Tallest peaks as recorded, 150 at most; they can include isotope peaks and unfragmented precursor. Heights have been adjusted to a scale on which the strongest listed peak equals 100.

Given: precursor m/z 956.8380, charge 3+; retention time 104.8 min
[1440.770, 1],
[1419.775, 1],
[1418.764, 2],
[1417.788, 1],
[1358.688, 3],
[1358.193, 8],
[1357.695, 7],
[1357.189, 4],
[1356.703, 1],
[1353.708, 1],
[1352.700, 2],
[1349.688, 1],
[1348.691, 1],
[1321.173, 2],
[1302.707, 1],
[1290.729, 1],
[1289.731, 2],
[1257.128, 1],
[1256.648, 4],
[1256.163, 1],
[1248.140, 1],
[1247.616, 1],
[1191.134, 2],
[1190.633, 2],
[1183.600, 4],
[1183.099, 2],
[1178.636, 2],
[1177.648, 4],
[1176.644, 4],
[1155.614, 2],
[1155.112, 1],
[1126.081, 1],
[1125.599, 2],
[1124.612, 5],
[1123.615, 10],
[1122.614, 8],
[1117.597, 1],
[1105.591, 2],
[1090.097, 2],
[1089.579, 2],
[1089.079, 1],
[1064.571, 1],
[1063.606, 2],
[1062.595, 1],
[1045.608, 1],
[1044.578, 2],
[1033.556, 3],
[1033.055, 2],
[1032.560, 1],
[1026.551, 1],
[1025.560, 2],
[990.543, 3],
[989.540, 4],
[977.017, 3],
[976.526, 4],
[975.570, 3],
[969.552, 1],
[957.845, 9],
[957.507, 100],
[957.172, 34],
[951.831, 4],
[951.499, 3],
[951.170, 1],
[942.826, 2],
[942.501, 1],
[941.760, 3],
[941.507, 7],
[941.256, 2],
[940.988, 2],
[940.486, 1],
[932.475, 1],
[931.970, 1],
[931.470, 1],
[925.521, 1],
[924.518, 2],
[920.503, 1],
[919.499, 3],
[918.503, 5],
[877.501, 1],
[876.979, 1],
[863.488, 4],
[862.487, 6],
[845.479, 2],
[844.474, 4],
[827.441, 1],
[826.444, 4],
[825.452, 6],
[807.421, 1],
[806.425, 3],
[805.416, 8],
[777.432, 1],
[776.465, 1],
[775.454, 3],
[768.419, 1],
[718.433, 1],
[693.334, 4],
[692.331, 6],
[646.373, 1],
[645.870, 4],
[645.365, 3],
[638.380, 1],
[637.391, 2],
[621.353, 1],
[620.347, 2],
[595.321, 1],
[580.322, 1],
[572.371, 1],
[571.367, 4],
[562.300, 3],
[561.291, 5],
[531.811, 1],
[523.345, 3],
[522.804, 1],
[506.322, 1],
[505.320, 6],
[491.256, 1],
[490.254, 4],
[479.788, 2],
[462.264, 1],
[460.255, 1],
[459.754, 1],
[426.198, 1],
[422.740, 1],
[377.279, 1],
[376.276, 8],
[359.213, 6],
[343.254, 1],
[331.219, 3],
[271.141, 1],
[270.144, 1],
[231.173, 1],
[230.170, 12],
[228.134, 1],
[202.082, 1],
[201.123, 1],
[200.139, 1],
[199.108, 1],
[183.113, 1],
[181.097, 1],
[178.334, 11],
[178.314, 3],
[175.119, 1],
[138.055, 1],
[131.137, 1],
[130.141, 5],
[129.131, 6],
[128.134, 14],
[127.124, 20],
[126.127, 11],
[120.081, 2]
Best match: [+229.1629]-EMAMLIAQALQTINYGRDDEK[+229.1629]
Probability: 99%
Molecular formula: C118[13C]8H208N30[15N]2O39S2 | Calculated monoisotopic mass: 2867.4927 Da | Cleavages seen: 11 of 20 | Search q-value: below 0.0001 | Observed mass: 2867.492 Da | Order not shown by the fragments: A9-D18
Explained peaks: 126.127 reporter, 127.124 reporter, 128.134 reporter, 129.131 reporter, 130.141 reporter, 131.137 reporter, 230.170 intact tag, 231.173 intact tag isotope, 271.141 internal AQA, 331.219 a1, 359.213 b1, 376.276 y1, 377.279 y1 isotope, 462.264 a2, 490.254 b2, 491.256 b2 isotope, 505.320 y2, 506.322 y2 isotope, 561.291 b3, 620.347 y3, 621.353 y3 isotope, 692.331 b4, 693.334 b4 isotope, 805.416 b5, 806.425 b5 isotope, 918.503 b6, 919.499 b6 isotope, 920.503 b6 2nd isotope, 931.470 y6-NH3, 932.475 y6-NH3 isotope, 940.486 y14 2+, 940.988 y14 2+ isotope, 951.170 prec-NH3 3+, 951.499 prec-NH3 3+ isotope, 951.831 prec-NH3 3+ 2nd isotope, 989.540 b7, 990.543 b7 isotope, 1032.560 y16 2+, 1033.055 y16 2+ isotope, 1033.556 y16 2+ 2nd isotope, 1117.597 b8

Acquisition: The biological source of the sample is Homo sapiens. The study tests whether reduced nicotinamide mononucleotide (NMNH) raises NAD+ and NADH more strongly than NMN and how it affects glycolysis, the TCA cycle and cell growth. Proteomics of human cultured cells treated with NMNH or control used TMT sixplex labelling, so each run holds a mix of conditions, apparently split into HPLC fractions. The sample: material: cultured cells. The digesting enzyme was trypsin. MS instrument: Orbitrap Fusion Lumos | fragmentation: HCD.